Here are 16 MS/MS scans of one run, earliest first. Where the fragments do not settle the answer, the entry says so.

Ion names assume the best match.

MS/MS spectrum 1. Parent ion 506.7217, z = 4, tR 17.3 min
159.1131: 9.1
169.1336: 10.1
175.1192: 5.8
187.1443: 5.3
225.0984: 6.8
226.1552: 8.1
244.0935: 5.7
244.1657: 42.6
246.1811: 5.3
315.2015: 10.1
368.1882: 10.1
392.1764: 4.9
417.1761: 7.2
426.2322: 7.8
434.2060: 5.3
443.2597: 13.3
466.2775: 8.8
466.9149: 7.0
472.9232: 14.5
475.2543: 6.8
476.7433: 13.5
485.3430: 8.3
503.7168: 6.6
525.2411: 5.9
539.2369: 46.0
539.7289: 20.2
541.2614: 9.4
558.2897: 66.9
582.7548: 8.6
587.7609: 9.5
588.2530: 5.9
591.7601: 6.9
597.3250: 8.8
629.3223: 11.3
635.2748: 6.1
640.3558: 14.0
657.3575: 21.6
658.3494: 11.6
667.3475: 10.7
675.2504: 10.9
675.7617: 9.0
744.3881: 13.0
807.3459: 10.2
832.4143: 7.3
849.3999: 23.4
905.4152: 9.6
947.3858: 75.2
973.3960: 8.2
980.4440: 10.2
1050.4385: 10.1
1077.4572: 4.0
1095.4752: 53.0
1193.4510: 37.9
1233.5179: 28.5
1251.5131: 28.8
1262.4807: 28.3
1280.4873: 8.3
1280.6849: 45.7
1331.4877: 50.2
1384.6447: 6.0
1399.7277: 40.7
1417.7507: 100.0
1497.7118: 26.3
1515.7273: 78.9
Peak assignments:
y2-H2O 226.1552
int DQ 244.0935
y2 244.1657
y3 315.2015
b6-H3PO4^2 368.1882
b6^2 417.1761
y4-NH3 426.2322
y4 443.2597
y5-NH3 541.2614
y5 558.2897
y11-NH3^2 587.7609
b10-H3PO4^2 591.7601
b11-H3PO4^2 635.2748
y6 657.3575
b11-H2O^2 675.2504
y7 744.3881
y15-H3PO4^2 807.3459
b7-H3PO4 849.3999
b7 947.3858
b8-H3PO4 980.4440
b9-H3PO4 1095.4752
b9 1193.4510
b10-H2O 1262.4807
b10 1280.4873
First choice: RRS[+79.9663]HTDNMDSSVDQAPK
Confidence in the match: likely
Other candidates: RRSHT[+79.9663]DNMDSSVDQAPK, long shot
Too few site-determining ions to place the modification firmly.
Protein: Protein NDRG1-like isoform X1 (LOC113119425, A0A6P6RHL0); Neutral mass: 2022.858 Da

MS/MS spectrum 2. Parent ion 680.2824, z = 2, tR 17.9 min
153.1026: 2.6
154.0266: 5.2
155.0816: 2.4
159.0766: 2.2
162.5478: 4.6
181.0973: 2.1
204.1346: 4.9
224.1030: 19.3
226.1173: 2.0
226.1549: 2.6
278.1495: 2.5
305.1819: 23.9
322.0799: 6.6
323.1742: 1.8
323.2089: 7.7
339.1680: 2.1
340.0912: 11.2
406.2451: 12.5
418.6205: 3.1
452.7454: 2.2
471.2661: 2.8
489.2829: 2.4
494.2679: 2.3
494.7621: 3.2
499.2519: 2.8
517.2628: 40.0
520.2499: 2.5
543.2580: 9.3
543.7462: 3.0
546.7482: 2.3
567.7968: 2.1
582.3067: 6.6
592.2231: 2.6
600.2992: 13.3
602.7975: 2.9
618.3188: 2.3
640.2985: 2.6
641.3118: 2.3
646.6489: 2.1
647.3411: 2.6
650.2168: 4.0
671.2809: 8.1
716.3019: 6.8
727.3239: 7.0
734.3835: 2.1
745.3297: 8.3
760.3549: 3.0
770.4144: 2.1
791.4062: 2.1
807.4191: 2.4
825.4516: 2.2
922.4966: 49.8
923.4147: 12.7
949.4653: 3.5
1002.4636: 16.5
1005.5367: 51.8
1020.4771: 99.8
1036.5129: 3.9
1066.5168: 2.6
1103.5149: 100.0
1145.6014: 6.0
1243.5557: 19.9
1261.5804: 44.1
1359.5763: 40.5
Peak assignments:
b2 159.0766
y2 204.1346
int PK 226.1549
y3 305.1819
b3-H2O 322.0799
int PPK 323.2089
b4-H3PO4 339.1680
b3 340.0912
y5-H2O 499.2519
y5 517.2628
y6-H3PO4 600.2992
precursor-H2O^2 671.2809
int PPKT[+79.9663]PD 716.3019
b7-H3PO4 745.3297
y8-H3PO4 825.4516
y9-H3PO4 922.4966
y9-H2O 1002.4636
y9 1020.4771
y10-H3PO4 1103.5149
First choice: GTT[+79.9663]PPKT[+79.9663]PDTGK
Confidence in the match: very likely
Other candidates: nothing close
Backbone bonds with an ion: 5 of 11; Neutral mass: 1358.550 Da

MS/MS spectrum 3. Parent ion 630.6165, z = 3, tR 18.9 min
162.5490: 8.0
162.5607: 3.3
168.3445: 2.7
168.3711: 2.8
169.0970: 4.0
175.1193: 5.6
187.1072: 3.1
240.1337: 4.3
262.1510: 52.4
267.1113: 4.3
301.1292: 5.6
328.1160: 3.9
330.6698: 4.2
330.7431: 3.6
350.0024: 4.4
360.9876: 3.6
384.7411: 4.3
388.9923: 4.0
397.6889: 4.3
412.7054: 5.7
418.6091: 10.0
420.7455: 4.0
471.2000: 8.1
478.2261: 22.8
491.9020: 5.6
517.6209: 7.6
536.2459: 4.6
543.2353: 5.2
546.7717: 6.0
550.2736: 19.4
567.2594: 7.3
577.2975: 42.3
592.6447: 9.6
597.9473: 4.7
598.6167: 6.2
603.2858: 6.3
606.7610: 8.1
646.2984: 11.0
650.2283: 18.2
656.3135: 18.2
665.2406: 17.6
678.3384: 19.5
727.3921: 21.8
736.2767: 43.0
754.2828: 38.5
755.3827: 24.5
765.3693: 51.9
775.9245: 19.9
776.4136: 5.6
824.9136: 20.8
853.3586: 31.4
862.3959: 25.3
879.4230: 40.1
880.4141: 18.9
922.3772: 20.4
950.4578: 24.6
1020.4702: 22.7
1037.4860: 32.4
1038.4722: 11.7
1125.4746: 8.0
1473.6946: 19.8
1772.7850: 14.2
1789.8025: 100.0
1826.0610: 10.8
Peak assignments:
int VS-H2O 169.0970
y1 175.1193
int VS 187.1072
y2 262.1510
y6-H2O^2 330.6698
y4 478.2261
y5 577.2975
precursor-H3PO4^3 597.9473
b12^2 606.7610
b7-H3PO4 656.3135
b6-H2O 665.2406
y6 678.3384
b7-H2O 736.2767
b7 754.2828
b8-H3PO4 755.3827
y7 765.3693
b8 853.3586
y8-NH3 862.3959
y8 879.4230
b9-H2O 922.3772
y9 950.4578
y10-NH3 1020.4702
y10 1037.4860
b11 1125.4746
First choice: RQSS[+79.9663]GSAVSANSTVTDSR
Confidence in the match: toss-up
Other candidates: RQS[+79.9663]SGSAVSANSTVTDSR, toss-up
Too few site-determining ions to place the modification firmly.
Protein: CLIP-associating protein 1-like isoform X1 (LOC113053052, A0A6P6KQP8); Neutral mass: 1888.828 Da

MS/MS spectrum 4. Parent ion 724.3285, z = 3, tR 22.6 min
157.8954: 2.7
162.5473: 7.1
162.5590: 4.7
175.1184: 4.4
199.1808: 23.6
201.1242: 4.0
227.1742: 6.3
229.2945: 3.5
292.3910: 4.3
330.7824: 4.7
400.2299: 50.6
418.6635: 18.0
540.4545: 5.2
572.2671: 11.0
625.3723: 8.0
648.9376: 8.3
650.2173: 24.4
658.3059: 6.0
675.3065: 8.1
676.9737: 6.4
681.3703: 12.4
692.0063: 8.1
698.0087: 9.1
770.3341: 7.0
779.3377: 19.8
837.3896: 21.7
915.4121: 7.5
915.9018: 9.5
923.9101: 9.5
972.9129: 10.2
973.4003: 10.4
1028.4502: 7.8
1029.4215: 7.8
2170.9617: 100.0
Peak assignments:
y1 175.1184
a2 199.1808
int LS 201.1242
b2 227.1742
y3 400.2299
y10^2 572.2671
y18^3 648.9376
y6-H3PO4 681.3703
y14^2 770.3341
y6 779.3377
b17-H3PO4^2 837.3896
y18-H3PO4^2 923.9101
y18^2 972.9129
b10 1028.4502
precursor 2170.9617
First choice: LLSC[+57.0215]SASHGDVGAHPTT[+79.9663]PQR
Confidence in the match: likely
Other candidates: LLSC[+57.0215]SASHGDVGAHPT[+79.9663]TPQR, long shot
Too few site-determining ions to place the modification firmly.
Neutral mass: 2169.964 Da

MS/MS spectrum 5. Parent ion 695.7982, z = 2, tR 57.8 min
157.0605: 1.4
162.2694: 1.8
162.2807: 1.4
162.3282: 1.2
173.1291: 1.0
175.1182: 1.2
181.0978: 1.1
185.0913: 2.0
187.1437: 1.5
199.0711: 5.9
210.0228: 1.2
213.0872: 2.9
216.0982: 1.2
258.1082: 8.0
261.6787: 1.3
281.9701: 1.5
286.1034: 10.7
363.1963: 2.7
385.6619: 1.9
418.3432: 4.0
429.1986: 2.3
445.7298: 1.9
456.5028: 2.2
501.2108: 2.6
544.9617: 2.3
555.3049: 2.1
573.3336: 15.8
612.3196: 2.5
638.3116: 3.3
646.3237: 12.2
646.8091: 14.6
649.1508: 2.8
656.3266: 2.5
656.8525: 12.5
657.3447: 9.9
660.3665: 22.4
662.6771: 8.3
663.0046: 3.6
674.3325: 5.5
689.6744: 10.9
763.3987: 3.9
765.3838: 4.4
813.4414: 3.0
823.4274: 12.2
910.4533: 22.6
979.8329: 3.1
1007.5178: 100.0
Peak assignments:
b2-H3PO4 157.0605
y1 175.1182
int PS 185.0913
b3-H3PO4 286.1034
y3 363.1963
y5 573.3336
precursor-H3PO4^2 646.8091
y6 660.3665
y7 823.4274
y8 910.4533
y9 1007.5178
First choice: SS[+79.9663]EPSYSPISTR
Confidence in the match: toss-up
Other candidates: S[+79.9663]SEPSYSPISTR, toss-up
Too few site-determining ions to place the modification firmly.
Protein: Chondroitin sulfate proteoglycan 5b isoform X1 (cspg5b, A0A6P6RIY3); Neutral mass: 1389.582 Da

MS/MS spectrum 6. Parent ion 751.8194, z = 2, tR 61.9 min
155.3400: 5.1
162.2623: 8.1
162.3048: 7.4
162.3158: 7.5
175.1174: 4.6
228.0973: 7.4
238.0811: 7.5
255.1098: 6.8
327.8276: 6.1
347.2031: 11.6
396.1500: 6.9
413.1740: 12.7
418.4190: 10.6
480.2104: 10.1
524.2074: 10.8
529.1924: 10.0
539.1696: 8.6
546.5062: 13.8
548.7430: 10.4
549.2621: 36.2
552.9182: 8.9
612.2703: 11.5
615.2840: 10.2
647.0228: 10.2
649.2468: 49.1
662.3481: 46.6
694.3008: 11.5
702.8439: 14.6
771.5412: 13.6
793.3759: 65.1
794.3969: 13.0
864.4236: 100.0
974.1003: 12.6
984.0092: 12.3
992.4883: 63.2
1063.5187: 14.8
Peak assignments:
y1 175.1174
b3-H3PO4 228.0973
y3 347.2031
b5-H3PO4 413.1740
y5 549.2621
b7-H3PO4 612.2703
y6 662.3481
y7 793.3759
y8 864.4236
y9 992.4883
y10 1063.5187
First choice: TGS[+79.9663]NAQAMLSDTAR
Confidence in the match: toss-up
Other candidates: T[+79.9663]GSNAQAMLSDTAR, toss-up
Too few site-determining ions to place the modification firmly.
Protein: FXYD domain-containing ion transport regulator (LOC113059254, A0A6P6LIY0); Neutral mass: 1501.624 Da

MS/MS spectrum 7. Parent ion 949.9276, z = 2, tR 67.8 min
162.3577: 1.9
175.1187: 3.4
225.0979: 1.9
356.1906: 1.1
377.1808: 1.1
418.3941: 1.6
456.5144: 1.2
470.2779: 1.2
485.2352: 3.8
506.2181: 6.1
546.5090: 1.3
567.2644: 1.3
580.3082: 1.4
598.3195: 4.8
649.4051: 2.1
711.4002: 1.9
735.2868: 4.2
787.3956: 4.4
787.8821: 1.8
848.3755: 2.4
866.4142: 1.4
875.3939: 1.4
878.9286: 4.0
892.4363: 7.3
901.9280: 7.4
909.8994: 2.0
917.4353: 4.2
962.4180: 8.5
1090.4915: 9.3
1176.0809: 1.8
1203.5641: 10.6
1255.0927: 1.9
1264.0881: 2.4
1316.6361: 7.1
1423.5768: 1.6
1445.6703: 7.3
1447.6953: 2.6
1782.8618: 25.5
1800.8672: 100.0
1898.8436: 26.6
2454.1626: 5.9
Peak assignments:
y1 175.1187
b4-H3PO4 356.1906
y3 377.1808
b5-H3PO4 485.2352
y4 506.2181
b6-H3PO4 598.3195
b7-H3PO4 711.4002
y6 735.2868
y13^2 787.3956
y7 848.3755
y15^2 866.4142
y8 962.4180
y9 1090.4915
y10 1203.5641
y11 1316.6361
y12 1445.6703
precursor 1898.8436
First choice: S[+79.9663]TGKEILQNLNDESDR
Confidence in the match: very likely
Other candidates: nothing close
Backbone bonds with an ion: 12 of 15; Neutral mass: 1897.841 Da

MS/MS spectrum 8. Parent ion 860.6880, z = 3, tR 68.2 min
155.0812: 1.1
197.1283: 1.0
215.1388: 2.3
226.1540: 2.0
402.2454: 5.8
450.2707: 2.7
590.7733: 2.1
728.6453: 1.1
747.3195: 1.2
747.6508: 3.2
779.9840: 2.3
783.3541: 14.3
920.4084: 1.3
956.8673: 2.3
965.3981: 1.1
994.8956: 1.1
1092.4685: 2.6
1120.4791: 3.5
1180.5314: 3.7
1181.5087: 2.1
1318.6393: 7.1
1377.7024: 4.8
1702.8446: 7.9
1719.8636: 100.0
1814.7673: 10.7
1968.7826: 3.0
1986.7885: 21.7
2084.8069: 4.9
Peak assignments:
a2 215.1388
y10^2 590.7733
y7 783.3541
y8 920.4084
y16^2 956.8673
y17-H3PO4^2 965.3981
y21-H3PO4^2 1120.4791
y10 1180.5314
y16-H3PO4 1814.7673
y18-H3PO4 1986.7885
y18 2084.8069
First choice: EIGPVGDGYS[+79.9663]DTEPYHPMEGHGR
Confidence in the match: toss-up
Other candidates: EIGPVGDGYSDT[+79.9663]EPYHPMEGHGR, long shot
Too few site-determining ions to place the modification firmly.
Neutral mass: 2579.042 Da

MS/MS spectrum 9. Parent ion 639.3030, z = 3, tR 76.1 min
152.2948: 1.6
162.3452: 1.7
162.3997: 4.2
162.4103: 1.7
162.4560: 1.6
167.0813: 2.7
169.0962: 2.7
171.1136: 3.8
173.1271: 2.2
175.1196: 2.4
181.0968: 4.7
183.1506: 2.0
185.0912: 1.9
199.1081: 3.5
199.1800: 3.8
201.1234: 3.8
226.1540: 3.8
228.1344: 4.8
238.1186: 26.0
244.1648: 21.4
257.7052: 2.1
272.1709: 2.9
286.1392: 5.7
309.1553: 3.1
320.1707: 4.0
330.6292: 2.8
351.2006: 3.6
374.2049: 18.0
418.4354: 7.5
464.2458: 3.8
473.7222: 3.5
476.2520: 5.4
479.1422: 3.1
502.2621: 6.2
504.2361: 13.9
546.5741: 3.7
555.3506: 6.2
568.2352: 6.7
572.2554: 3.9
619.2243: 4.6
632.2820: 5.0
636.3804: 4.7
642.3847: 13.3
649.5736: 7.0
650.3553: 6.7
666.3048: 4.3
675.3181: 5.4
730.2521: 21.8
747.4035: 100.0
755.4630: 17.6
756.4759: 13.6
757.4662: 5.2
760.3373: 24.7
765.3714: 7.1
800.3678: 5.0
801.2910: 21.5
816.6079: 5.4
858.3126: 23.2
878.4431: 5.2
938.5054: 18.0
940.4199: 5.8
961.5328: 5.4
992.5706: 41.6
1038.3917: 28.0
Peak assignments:
int PS-H2O 167.0813
int PT-CO 171.1136
int PT-H2O 181.0968
int PS 185.0912
int PT 199.1081
y2-H2O 226.1540
y2 244.1648
b2 320.1707
y7^2 374.2049
y4 464.2458
b5-H3PO4 632.2820
y6 650.3553
b5 730.2521
y7 747.4035
b7-H3PO4 760.3373
b6 801.2910
b7 858.3126
y9 961.5328
First choice: RYS[+79.9663]DQAGPTIPSVGYPK
Confidence in the match: near certain
Other candidates: nothing close
Backbone bonds with an ion: 9 of 16; Neutral mass: 1914.887 Da

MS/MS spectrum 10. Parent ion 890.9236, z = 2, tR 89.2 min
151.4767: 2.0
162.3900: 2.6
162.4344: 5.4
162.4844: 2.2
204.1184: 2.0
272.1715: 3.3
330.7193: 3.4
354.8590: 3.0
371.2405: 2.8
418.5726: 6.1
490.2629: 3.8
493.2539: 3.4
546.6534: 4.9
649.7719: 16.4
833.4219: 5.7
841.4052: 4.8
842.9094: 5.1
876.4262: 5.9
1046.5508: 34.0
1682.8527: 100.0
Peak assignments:
y2 272.1715
y3 371.2405
y9 1046.5508
First choice: [-17.0265]-QLSLT[+79.9663]EPQHQANVPR
Confidence in the match: long shot
Other candidates: [-17.0265]-QLS[+79.9663]LTEPQHQANVPR, long shot
Too few site-determining ions to place the modification firmly.
Neutral mass: 1779.833 Da

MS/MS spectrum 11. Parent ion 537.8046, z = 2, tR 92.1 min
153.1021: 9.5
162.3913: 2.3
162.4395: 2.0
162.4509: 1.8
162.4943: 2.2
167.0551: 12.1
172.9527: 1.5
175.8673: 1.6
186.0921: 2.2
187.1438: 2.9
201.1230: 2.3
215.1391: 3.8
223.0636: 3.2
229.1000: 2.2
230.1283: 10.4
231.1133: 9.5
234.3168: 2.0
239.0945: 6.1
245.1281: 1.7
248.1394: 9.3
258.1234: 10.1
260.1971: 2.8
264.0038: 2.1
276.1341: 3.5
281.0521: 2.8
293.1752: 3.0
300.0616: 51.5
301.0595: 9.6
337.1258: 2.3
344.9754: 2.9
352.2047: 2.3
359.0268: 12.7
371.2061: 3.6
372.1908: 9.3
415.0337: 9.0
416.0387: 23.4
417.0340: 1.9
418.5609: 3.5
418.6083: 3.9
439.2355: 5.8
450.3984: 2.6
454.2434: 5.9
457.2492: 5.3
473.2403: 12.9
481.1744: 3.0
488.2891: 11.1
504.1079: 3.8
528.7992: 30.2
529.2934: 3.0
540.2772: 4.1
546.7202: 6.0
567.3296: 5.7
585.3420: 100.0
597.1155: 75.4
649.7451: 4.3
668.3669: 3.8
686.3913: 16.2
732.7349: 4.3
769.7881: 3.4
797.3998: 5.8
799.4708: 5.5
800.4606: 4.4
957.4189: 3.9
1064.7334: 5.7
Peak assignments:
a2 248.1394
b2-H2O 258.1234
y2 260.1971
b2 276.1341
y5^2 293.1752
b3-H2O 371.2061
b3-NH3 372.1908
int PPML 439.2355
b4-NH3 473.2403
y4 488.2891
precursor-H2O^2 528.7992
precursor-NH3^2 529.2934
y5 585.3420
y6 686.3913
b7-H2O 797.3998
y7 799.4708
First choice: QFLTPPMLK
Confidence in the match: near certain
Other candidates: nothing close
Backbone bonds with an ion: 5 of 8; Neutral mass: 1073.595 Da

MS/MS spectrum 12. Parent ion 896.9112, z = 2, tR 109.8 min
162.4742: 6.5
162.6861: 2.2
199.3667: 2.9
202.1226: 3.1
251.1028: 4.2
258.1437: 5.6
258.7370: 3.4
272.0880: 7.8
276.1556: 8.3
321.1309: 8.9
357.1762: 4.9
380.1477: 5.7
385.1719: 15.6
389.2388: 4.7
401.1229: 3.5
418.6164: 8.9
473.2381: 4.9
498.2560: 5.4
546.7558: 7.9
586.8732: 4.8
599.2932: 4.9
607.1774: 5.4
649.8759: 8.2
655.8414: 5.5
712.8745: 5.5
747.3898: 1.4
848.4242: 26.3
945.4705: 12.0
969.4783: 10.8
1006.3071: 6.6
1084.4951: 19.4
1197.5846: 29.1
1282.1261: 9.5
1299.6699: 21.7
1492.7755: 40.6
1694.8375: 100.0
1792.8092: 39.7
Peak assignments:
y2-H2O 258.1437
b3-H3PO4 272.0880
y2 276.1556
b4-H3PO4 385.1719
y3 389.2388
b5-H3PO4 498.2560
y9^2 599.2932
y10^2 655.8414
y12-NH3^2 747.3898
y7 969.4783
y8 1084.4951
y9 1197.5846
y12-H2O 1492.7755
precursor 1792.8092
First choice: S[+79.9663]DSLILDHQWELEK
Confidence in the match: toss-up
Other candidates: SDS[+79.9663]LILDHQWELEK, toss-up
Too few site-determining ions to place the modification firmly.
Neutral mass: 1791.808 Da

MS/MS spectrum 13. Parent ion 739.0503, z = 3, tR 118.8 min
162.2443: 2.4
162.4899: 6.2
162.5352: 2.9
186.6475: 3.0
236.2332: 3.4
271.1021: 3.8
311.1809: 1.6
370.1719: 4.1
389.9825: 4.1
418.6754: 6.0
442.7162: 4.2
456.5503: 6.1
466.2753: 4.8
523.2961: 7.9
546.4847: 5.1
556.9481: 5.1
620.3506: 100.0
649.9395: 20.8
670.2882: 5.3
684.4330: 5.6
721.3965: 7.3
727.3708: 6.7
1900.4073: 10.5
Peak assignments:
b3-H3PO4 271.1021
b4-H3PO4 370.1719
y4 466.2753
y5 523.2961
y6 620.3506
y7 721.3965
First choice: S[+79.9663]NSVEIIKESLTLTPGPPPR
Confidence in the match: long shot
Other candidates: SNS[+79.9663]VEIIKESLTLTPGPPPR, long shot; SNSVEIIKES[+79.9663]LTLTPGPPPR, long shot; SNSVEIIKESLT[+79.9663]LTPGPPPR, long shot
Too few site-determining ions to place the modification firmly.
Neutral mass: 2214.129 Da

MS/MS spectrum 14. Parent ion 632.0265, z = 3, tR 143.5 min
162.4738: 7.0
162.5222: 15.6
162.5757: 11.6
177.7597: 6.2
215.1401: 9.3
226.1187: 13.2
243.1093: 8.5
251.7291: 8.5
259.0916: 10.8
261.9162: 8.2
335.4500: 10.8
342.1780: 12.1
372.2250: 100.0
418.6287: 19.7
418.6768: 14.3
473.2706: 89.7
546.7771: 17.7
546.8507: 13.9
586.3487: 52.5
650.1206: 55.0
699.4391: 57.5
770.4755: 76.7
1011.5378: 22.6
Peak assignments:
int LT 215.1401
int PQ 226.1187
int QN 243.1093
int EE 259.0916
int NQV 342.1780
y3 372.2250
y4 473.2706
y5 586.3487
y6 699.4391
y7 770.4755
First choice: GQNQVIIEELAILTPQK
Confidence in the match: very likely
Other candidates: nothing close
Backbone bonds with an ion: 5 of 16; Protein: Embigin-like (LOC113080831, A0A6P6NI70); Neutral mass: 1893.058 Da

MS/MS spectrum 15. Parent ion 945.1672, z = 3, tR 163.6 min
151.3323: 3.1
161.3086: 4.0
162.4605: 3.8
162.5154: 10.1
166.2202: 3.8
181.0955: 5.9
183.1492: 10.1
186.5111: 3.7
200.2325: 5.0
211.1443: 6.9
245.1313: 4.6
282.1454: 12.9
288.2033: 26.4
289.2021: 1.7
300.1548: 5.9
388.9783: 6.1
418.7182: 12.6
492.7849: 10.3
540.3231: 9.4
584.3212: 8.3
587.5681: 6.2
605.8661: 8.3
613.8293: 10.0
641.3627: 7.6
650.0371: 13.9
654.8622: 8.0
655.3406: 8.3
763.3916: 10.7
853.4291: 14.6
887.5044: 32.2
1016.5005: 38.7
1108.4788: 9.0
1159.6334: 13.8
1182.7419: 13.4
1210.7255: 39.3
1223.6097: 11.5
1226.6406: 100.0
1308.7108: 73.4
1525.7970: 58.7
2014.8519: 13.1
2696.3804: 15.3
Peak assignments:
int LP-CO 183.1492
int LP 211.1443
int PTT-H2O 282.1454
y2 288.2033
int PTT 300.1548
y7-NH3^2 418.7182
b10-H3PO4^2 492.7849
b12-H3PO4^2 605.8661
y10^2 613.8293
b12^2 654.8622
y11-H2O^2 655.3406
y13^2 763.3916
y7 853.4291
b9-H3PO4 887.5044
y8 1016.5005
b12-H3PO4 1210.7255
y10 1226.6406
b12 1308.7108
y13 1525.7970
First choice: LGPPRPSS[+79.9663]LPILPTTPLYSSLYDLR
Confidence in the match: toss-up
Other candidates: LGPPRPS[+79.9663]SLPILPTTPLYSSLYDLR, long shot
Too few site-determining ions to place the modification firmly.
Neutral mass: 2832.480 Da

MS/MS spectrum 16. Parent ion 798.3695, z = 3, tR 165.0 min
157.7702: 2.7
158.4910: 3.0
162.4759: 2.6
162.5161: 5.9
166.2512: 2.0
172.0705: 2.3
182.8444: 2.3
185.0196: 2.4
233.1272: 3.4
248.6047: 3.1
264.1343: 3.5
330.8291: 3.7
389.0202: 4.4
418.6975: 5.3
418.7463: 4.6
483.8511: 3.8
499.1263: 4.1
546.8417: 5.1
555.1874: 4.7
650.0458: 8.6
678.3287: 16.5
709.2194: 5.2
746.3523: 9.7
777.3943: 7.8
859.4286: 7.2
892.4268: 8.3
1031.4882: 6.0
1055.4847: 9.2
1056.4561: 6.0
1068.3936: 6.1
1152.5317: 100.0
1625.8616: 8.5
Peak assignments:
int GN 172.0705
b3-H3PO4 264.1343
y6 678.3287
b7-H3PO4 746.3523
y7 777.3943
b8-H3PO4 859.4286
y8 892.4268
y9 1055.4847
y10 1152.5317
First choice: S[+79.9663]PPYTAFLGNLPYDVSEDSIK
Confidence in the match: very likely
Other candidates: SPPYT[+79.9663]AFLGNLPYDVSEDSIK, long shot
Too few site-determining ions to place the modification firmly.
Backbone bonds with an ion: 5 of 20; Protein: Eukaryotic translation initiation factor 4B (eif4ba, A0A6P6J4L9); Neutral mass: 2392.087 Da

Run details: This sample is of Carassius carassius origin. Conditions of this sample: material: brain; extract: phosphopeptides (TiO2 enrichment). The protease used was trypsin. Acquired on Q Exactive.